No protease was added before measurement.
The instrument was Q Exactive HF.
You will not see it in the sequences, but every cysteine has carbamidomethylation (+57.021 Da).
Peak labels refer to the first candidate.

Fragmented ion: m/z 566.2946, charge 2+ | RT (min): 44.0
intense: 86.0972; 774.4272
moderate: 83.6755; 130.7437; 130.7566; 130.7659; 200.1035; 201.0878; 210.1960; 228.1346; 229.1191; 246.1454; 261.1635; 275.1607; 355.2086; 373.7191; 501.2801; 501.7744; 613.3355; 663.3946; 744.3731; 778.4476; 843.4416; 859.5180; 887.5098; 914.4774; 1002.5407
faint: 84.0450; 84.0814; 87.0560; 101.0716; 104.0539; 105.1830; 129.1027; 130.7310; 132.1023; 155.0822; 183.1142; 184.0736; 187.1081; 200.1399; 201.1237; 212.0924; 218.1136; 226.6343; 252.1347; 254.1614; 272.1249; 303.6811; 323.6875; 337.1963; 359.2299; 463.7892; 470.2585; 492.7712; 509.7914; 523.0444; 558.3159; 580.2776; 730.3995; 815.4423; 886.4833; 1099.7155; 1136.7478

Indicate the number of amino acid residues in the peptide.
Its length is 9 residues.

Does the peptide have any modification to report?
Nope.

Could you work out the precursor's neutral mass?
1130.575 Da, found by subtracting 1.00728 from the m/z and multiplying the difference by 2.

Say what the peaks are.
84.0450 = immonium E-H2O | 86.0972 = immonium L/I | 87.0560 = immonium N | 132.1023 = y1+ | 228.1346 = y2-H2O+ | 229.1191 = y2-NH3+ | 246.1454 = y2+ | 359.2299 = y3+ | 492.7712 = y8-H2O++ | 501.7744 = y8++ | 613.3355 = b5+ | 774.4272 = y6+ | 887.5098 = y7+ | 1002.5407 = y8+

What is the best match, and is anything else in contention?
* EDIVRCLNL (0.98)

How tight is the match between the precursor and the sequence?
Using the theoretical m/z of 566.2950, one obtains an error of -0.7 ppm.

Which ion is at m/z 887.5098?
The peak at m/z 887.5098 belongs to y7+, i.e. the last 7 residues (IVRCLNL), charge 1+.